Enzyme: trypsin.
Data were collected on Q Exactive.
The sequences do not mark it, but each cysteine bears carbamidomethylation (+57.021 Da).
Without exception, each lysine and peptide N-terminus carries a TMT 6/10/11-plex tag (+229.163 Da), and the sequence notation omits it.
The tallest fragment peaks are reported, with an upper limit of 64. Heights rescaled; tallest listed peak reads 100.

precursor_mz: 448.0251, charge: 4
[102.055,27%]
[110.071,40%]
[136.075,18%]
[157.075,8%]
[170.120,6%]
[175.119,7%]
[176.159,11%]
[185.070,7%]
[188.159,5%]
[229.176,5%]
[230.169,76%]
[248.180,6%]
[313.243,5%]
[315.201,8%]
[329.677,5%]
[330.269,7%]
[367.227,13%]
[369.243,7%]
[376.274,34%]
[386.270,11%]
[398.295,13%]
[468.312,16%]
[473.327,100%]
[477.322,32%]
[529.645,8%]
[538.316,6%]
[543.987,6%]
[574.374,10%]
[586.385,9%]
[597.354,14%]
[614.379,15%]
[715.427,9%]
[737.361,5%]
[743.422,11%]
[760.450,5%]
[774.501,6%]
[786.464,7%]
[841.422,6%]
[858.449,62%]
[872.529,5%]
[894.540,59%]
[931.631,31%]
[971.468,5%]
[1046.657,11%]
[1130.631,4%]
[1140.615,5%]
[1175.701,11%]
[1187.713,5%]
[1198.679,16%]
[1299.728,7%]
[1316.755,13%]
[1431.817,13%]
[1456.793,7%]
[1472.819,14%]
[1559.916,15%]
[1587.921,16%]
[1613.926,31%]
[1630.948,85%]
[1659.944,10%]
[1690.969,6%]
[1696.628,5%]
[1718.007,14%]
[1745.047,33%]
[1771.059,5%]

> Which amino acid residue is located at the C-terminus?
That is lysine (K).

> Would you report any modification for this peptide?
Negative.

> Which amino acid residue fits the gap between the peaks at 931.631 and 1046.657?
The gap equals 115.026 and corresponds to aspartate (D), which has a residue mass of 115.027.

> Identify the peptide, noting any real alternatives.
RVEEDKTPK
Posterior probability: 99%
Other contenders: nothing close

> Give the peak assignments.
473.327 y2, 230.169 intact tag, 858.449 b5, 376.274 y1, 931.631 y4, 102.055 imm E, 468.312 b2-NH3, 1198.679 b6-NH3, 614.379 b3, 597.354 b3-NH3, 1316.755 b7, 1046.657 y5, 743.422 b4, 386.270 b1, 1175.701 y6, 574.374 y3, 715.427 a4, 586.385 a3, 1299.728 b7-NH3, 841.422 b5-NH3

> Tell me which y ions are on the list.
y1, y2, y3, y4, y5 and y6.

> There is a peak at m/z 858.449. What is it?
The signal at m/z 858.449 is annotated b5: the first 5 residues (RVEED), charge 1+.